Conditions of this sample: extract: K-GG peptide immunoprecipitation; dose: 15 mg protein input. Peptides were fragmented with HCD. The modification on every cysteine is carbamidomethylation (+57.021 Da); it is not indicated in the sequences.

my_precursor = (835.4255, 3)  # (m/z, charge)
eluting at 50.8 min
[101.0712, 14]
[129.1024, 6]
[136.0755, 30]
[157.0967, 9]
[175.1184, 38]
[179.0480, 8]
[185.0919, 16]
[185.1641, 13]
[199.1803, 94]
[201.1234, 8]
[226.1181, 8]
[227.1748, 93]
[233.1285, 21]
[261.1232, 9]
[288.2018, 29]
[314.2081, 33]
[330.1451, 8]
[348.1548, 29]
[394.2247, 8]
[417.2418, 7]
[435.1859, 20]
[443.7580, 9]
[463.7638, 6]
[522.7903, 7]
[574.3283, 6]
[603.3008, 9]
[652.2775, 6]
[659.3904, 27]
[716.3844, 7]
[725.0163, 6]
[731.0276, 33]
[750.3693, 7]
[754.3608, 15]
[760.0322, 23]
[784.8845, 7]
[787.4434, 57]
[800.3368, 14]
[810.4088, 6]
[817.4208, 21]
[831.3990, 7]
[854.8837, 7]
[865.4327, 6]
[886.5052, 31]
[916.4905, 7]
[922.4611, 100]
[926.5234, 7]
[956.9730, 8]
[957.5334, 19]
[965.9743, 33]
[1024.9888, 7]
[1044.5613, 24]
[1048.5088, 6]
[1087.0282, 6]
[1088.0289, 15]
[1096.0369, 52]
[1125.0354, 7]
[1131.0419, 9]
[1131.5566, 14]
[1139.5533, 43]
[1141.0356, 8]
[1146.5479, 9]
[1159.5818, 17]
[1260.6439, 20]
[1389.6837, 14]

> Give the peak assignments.
- y5+, 659.39
- y6+ +Q, 787.44
- y6++, 394.22
- y7+ +V, 886.51
- y7++, 443.76
- y8+ +A, 957.53
- y9+ +S, 1044.56
- y9++, 522.79
- y11+ +TD, 1260.64
- y12+ +E, 1389.68
- y16++, 922.46
- y17++ +S, 965.97
- y19++ +PY, 1096.04
- y19+++, 731.03
- y20++ +S, 1139.55
- y20+++, 760.03
- b2+ +LL, 227.17
- b3+ +S, 314.21
- b5+ +PY, 574.33
- y13-H2O++, 750.37
- y15-NH3++, 865.43
- y17-H2O++, 956.97
- y19-H2O++, 1087.03
- y20-NH3++, 1131.04
- a2+, 199.18
- int(SP-CO), 157.10
- int(SP), 185.09
- int(LS), 201.12
- int(PQ), 226.12
- int(PY-CO), 233.13
- int(PY), 261.12
- int(SPY-H2O), 330.15
- int(SPY), 348.15
- int(SPYS), 435.19
- imm(Q), 101.07
- imm(Y), 136.08

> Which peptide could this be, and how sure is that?
1. LLSPYSPQTQETDSAVQKELRN (prob. 99%)